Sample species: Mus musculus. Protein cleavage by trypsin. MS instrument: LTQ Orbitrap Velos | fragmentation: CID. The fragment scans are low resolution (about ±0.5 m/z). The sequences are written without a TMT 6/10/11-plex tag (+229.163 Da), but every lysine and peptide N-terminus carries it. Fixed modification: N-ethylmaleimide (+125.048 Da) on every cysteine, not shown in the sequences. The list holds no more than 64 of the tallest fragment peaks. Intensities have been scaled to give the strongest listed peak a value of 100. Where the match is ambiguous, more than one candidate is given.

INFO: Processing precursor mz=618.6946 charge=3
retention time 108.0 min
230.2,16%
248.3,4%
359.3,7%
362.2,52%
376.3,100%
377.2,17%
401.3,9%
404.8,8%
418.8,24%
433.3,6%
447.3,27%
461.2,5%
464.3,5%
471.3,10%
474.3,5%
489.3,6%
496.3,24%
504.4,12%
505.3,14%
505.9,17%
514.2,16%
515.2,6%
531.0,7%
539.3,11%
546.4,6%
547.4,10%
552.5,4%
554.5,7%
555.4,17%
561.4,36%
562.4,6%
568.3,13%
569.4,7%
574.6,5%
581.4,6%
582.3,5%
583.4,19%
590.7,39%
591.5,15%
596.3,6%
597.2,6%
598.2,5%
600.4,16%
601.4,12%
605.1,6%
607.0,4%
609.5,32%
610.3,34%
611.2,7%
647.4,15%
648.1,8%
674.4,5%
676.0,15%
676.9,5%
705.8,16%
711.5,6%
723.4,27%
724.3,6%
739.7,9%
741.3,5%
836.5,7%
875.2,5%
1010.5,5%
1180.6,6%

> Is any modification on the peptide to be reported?
No, there is none to report.

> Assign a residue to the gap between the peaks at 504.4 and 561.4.
They sit 57.0 apart, and that matches glycine (G) (residue mass 57.0).

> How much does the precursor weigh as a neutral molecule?
The expression (m/z − 1.00728) × 3 evaluates to 1853.062 Da.

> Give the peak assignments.
376.3 (y1), 504.4 (y2), 561.4 (y3), 674.4 (y4), 1010.5 (b5), 505.9 (b5(2+)), 555.4 (b6(2+)), 1180.6 (b7), 590.7 (b7(2+)), 647.4 (b8(2+)), 676.0 (b9(2+)), 359.3 (y1-NH3), 546.4 (b6-H2O(2+)), 377.2 (y1 isotope), 562.4 (y3 isotope)

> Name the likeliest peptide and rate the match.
{"LYCIYVAIGQK": "99%"}

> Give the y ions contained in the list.
y1, y2, y3 and y4.